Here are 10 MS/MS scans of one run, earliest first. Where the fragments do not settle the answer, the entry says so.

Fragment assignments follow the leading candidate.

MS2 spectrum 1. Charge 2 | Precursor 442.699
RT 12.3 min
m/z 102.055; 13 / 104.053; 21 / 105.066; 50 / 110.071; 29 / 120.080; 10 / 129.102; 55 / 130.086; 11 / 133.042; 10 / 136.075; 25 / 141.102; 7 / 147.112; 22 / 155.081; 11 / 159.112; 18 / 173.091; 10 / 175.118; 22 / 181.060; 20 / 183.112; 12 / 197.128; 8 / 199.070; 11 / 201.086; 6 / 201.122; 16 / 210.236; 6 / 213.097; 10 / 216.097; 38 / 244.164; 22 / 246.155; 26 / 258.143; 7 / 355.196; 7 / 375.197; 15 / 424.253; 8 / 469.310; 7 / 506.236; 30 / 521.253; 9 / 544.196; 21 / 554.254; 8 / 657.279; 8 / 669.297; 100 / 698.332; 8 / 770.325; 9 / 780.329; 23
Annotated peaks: 102.055 E immonium | 104.053 M immonium | 136.075 Y immonium | 173.091 internal-EA-28 | 175.118 y1 | 199.070 b2-17 | 201.086 internal-EA | 216.097 b2 | 246.155 y2 | 375.197 y3 | 506.236 y4 | 669.297 y5 | 780.329 y6-17
Leading candidate: SQYMEAR
Match probability: 99%
Molecular formula: C36H57N11O13S; Monoisotopic mass: 883.3858 Da; Explained intensity: 46%; Order taken from the database: S1-Q2

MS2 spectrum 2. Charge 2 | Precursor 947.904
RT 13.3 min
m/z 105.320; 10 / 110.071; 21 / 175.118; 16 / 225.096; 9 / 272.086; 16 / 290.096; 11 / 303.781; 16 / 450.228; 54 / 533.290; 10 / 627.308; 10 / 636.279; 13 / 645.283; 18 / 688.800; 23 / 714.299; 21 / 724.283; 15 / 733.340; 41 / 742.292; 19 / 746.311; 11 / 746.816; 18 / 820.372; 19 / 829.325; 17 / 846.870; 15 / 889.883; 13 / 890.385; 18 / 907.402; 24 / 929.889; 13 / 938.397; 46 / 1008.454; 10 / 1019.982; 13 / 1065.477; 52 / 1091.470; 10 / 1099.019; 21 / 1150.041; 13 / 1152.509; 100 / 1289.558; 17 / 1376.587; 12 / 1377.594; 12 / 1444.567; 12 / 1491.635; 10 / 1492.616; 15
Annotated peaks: 110.071 H immonium | 175.118 y1 | 225.096 internal-SH | 272.086 b3-18 | 290.096 b3 | 450.228 y4 | 636.279 y13-18^2 | 645.283 y13^2 | 688.800 y14^2 | 714.299 a7 | 724.283 b7-18 | 733.340 y7 | 742.292 b7 | 746.311 y15^2 | 746.816 y15^2 M+1 | 820.372 y8 | 829.325 b8 | 889.883 y18^2 | 890.385 y9-17 | 907.402 y9 | 938.397 precursor-18^2 | 1008.454 y10 | 1065.477 y11 | 1152.509 y12 | 1289.558 y13 | 1376.587 y14 | 1377.594 y14 M+1 | 1444.567 b15
Leading candidate: DSSIDSHSGTSSPADSSTR picked at isotope +1
Match probability: 99%
Molecular formula: C72H116N24O36; Monoisotopic mass: 1892.7984 Da; Explained intensity: 81%; Order taken from the database: P13-D15, S16-T18

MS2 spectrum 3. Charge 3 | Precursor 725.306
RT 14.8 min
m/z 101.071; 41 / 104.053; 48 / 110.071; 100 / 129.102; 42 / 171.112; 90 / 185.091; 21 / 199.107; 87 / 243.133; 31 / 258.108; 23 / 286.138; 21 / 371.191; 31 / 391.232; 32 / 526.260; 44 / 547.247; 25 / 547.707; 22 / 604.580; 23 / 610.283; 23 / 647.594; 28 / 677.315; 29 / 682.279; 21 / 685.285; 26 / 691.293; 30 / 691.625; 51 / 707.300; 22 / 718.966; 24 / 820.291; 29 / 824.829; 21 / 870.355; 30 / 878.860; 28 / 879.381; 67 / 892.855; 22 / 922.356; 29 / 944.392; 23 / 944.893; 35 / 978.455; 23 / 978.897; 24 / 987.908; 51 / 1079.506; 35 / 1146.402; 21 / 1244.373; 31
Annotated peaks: 101.071 Q immonium | 104.053 M immonium | 110.071 H immonium | 171.112 a2 | 185.091 internal-PS | 199.107 b2 | 243.133 y2-18 | 258.108 internal-QE | 286.138 b3 | 371.191 y3-18 | 526.260 y4 | 547.707 b9^2 | 677.315 y11^2 | 691.293 y17^3 | 691.625 y17^3 M+1 | 718.966 precursor-18^3 | 820.291 b7 | 870.355 y14-17^2 | 892.855 b15^2 | 944.392 y15^2 | 944.893 y15^2 M+1 | 978.455 y8 | 978.897 y16-18^2 | 987.908 y16^2 | 1079.506 y9
Leading candidate: TPSMC(cam)QDHHTVHTDHQEL picked at isotope +1
Match probability: 99%
Molecular formula: C88H133N29O32S2; Monoisotopic mass: 2171.9113 Da; Explained intensity: 69%; Order taken from the database: M4-D7, V11-D14, Q16-L18

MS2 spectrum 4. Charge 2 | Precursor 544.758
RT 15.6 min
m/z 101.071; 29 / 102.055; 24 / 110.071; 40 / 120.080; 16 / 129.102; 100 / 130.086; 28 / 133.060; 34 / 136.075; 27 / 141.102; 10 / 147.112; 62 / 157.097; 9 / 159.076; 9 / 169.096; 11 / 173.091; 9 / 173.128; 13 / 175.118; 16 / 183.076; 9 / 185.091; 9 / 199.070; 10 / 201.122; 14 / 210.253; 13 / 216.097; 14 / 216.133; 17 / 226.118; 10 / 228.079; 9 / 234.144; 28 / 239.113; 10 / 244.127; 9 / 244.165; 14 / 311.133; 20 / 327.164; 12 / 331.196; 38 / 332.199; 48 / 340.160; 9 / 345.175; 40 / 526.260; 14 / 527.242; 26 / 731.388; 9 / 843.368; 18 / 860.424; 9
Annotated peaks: 101.071 Q immonium | 110.071 H immonium | 120.080 F immonium | 133.060 y1 | 185.091 b2-18 | 340.160 b3 | 843.368 b7
Leading candidate: TTHFQNNLN
Match probability: 50%

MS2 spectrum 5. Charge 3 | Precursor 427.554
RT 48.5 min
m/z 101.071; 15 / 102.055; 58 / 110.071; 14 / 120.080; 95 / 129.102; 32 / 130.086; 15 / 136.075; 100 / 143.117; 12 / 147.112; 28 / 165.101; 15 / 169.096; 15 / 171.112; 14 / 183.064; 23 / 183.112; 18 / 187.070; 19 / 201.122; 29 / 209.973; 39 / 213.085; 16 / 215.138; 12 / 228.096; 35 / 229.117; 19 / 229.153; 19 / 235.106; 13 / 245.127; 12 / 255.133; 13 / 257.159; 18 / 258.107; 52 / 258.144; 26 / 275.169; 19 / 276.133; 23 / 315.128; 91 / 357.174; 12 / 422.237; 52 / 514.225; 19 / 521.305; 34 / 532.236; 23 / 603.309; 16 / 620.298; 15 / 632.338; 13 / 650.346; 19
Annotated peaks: 101.071 Q immonium | 102.055 E immonium | 120.080 F immonium | 129.102 y1-18 | 130.086 y1-17 | 147.112 y1 | 169.096 b2 | 257.159 y2-18 | 258.144 y2-17 | 275.169 y2 | 422.237 y3 | 514.225 b5-18 | 521.305 y4 | 532.236 b5 | 632.338 y5-18 | 650.346 y5
Leading candidate: APFSEVEVFQK
Match probability: 99%
Molecular formula: C60H89N13O18; Monoisotopic mass: 1279.6449 Da; Explained intensity: 43%; Order taken from the database: A1-P2, F3-E5

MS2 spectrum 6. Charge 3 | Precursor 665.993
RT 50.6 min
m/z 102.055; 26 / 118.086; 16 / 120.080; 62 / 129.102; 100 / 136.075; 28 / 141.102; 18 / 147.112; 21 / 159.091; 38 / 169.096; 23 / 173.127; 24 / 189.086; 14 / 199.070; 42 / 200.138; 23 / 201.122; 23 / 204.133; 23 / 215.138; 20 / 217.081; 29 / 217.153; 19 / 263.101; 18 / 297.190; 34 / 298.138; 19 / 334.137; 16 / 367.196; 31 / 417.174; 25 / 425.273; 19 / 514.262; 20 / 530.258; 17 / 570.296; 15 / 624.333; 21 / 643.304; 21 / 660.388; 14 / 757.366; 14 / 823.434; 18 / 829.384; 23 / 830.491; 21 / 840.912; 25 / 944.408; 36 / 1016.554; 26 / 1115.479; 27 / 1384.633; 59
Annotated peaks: 102.055 a1 | 120.080 F immonium | 129.102 y1-18 | 136.075 Y immonium | 141.102 internal-PA-28 | 147.112 y1 | 159.091 W immonium | 169.096 internal-PA | 189.086 a2 | 199.070 b2-18 | 200.138 internal-AK | 204.133 y2 | 215.138 internal-TI | 217.081 b2 | 297.190 internal-PAK | 298.138 b3-18 | 367.196 y3 | 514.262 y4 | 624.333 internal-PAKPET | 643.304 y5 | 829.384 y6 | 840.912 y14^2 | 944.408 y7 | 1384.633 y11
Leading candidate: ESVPAKPETIDWEFYGK
Match probability: 99%
Molecular formula: C93H134N20O29; Monoisotopic mass: 1994.9626 Da; Explained intensity: 71%; Order taken from the database: E1-S2, P4-K6, P7-I10

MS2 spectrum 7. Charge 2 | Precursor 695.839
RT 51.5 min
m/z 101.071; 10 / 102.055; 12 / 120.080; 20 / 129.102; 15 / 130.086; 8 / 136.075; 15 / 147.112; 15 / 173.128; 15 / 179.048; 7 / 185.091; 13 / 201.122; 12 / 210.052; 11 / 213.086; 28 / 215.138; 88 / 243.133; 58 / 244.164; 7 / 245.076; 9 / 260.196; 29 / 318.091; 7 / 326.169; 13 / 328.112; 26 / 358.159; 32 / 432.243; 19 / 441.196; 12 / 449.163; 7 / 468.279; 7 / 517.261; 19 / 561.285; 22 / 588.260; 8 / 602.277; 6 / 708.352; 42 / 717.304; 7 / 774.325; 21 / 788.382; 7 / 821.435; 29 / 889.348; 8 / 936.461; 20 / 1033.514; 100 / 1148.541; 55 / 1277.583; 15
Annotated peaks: 102.055 E immonium | 120.080 F immonium | 129.102 y1-18 | 130.086 y1-17 | 147.112 y1 | 185.091 internal-DP-28 | 213.086 internal-DP | 215.138 a2 | 243.133 b2 | 245.076 internal-ED | 260.196 y2 | 326.169 internal-PDL | 328.112 internal-DPD | 358.159 b3 | 432.243 y4 | 441.196 internal-DPDL | 449.163 internal-FEGD | 517.261 y9^2 | 561.285 y5 | 602.277 internal-PDLFE | 708.352 y6 | 821.435 y7 | 936.461 y8 | 1033.514 y9 | 1148.541 y10 | 1277.583 y11
Leading candidate: IEDPDLFEGDIK
Match probability: 99%
Molecular formula: C62H95N13O23; Monoisotopic mass: 1389.6664 Da; Explained intensity: 84%; Order taken from the database: G9-D10

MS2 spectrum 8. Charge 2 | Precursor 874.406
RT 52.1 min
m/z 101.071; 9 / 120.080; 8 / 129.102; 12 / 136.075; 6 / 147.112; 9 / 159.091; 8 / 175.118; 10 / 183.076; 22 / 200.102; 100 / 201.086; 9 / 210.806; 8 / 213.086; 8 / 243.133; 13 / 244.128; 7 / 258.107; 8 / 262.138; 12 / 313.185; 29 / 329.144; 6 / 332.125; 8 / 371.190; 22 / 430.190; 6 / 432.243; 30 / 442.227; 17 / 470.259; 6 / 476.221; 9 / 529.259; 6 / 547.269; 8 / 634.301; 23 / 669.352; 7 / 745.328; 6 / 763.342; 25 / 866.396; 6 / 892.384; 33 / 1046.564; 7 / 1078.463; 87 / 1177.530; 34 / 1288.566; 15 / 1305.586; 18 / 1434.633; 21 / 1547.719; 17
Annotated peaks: 101.071 Q immonium | 129.102 y1-18 | 147.112 y1 | 159.091 W immonium | 183.076 b2-17 | 200.102 b2 | 243.133 internal-LE | 244.128 y2-18 | 258.107 internal-EQ | 262.138 y2 | 313.185 b3 | 371.190 internal-QLE | 432.243 y4 | 442.227 b4 | 470.259 internal-LEQV | 529.259 y5-18 | 547.269 y5 | 634.301 y6 | 669.352 b6 | 745.328 y7-18 | 763.342 y7 | 892.384 y8 | 1078.463 y9 | 1177.530 y10 | 1288.566 y11-17 | 1305.586 y11 | 1434.633 y12 | 1547.719 y13
Leading candidate: AQLEQVWEESDGLDK picked at isotope +1
Match probability: 90%
Molecular formula: C75H115N19O29; Monoisotopic mass: 1745.8108 Da; Explained intensity: 87%; Order taken from the database: A1-Q2, G12-L13

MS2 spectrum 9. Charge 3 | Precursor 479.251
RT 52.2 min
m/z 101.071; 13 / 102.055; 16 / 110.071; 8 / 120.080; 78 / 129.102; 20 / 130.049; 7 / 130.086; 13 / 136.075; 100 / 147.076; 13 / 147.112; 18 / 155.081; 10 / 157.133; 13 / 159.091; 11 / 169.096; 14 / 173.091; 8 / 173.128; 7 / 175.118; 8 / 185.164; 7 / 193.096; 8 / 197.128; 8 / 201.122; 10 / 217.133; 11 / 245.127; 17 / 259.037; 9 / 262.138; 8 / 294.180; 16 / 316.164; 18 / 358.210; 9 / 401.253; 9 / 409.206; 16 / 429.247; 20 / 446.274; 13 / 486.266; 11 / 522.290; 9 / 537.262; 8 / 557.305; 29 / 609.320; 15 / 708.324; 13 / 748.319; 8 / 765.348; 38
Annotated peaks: 101.071 Q immonium | 102.055 E immonium | 120.080 F immonium | 129.102 y1-18 | 130.086 y1-17 | 147.112 y1 | 169.096 b2 | 217.133 internal-PF-28 | 245.127 internal-PF | 294.180 y2 | 316.164 b3 | 358.210 internal-PFL | 401.253 a4 | 429.247 b4 | 486.266 internal-PFLQ | 537.262 y4 | 557.305 b5 | 708.324 y6 | 748.319 y7-17 | 765.348 y7
Leading candidate: APFLQIGGNNEFK picked at isotope +1
Match probability: 99%
Molecular formula: C66H99N17O19; Monoisotopic mass: 1433.7303 Da; Explained intensity: 57%; Order taken from the database: A1-P2, G8-N9, N10-E11

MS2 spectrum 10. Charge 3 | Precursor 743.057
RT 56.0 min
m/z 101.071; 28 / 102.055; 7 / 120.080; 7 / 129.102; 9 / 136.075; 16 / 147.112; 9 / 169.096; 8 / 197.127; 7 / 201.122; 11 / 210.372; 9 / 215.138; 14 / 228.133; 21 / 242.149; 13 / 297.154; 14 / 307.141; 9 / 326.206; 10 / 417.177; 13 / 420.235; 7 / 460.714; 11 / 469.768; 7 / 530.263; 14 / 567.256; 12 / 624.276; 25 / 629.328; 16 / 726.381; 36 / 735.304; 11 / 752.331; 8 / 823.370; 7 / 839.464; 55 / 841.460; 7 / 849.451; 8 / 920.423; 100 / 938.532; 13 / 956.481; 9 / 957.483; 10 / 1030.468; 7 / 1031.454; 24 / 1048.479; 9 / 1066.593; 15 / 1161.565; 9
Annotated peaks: 101.071 Q immonium | 129.102 y1-18 | 136.075 Y immonium | 147.112 y1 | 297.154 internal-QPA | 307.141 y2 | 460.714 y8^2 | 567.256 y4 | 624.276 y5 | 735.304 y6-17 | 752.331 y6 | 823.370 y7 | 920.423 y8 | 1031.454 y9-17 | 1048.479 y9 | 1161.565 y10
Leading candidate: IPMTAPVLNQIQPAQGPYC(cam)K picked at isotope +1
Match probability: 85%
Molecular formula: C99H160N26O28S2; Monoisotopic mass: 2225.1337 Da; Explained intensity: 48%; Order taken from the database: I1-Q10, P17-Y18

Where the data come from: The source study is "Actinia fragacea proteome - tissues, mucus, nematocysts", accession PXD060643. The sample was obtained from Actinia fragacea. Sample details: extract: SDT buffer protein extract, trypsin digest. Proteolytic enzyme: trypsin. The fragmentation method was HCD, and the measurements were made on Q Exactive HF.